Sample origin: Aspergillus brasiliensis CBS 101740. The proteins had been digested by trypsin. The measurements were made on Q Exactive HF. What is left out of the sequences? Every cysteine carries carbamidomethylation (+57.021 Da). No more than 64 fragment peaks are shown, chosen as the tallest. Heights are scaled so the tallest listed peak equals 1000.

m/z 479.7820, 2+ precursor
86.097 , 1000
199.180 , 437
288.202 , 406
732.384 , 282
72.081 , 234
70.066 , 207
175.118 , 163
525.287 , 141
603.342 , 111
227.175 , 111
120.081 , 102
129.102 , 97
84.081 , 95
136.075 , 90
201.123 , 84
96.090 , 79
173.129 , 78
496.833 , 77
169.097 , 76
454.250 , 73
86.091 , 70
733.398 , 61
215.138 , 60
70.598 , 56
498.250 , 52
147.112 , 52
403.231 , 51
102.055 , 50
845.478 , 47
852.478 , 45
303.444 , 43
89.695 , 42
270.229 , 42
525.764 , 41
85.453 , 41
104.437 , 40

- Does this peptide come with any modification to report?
  No, nothing to report.

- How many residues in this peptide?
  It contains 8 residues.

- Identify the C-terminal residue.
  R, that is, arginine.

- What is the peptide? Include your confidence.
  LLESIDIR
Confidence in the match: 90%
Close rivals: LLTEVVER (10%)

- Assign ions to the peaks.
  y1 = 175.12 | y2 = 288.20 | y3 = 403.23 | y5 = 603.34 | y6 = 732.38 | y7 = 845.48 | b2 = 227.18 | a2 = 199.18 | int SI-CO = 173.13 | int SI = 201.12 | L/I immonium = 86.10 | E immonium = 102.06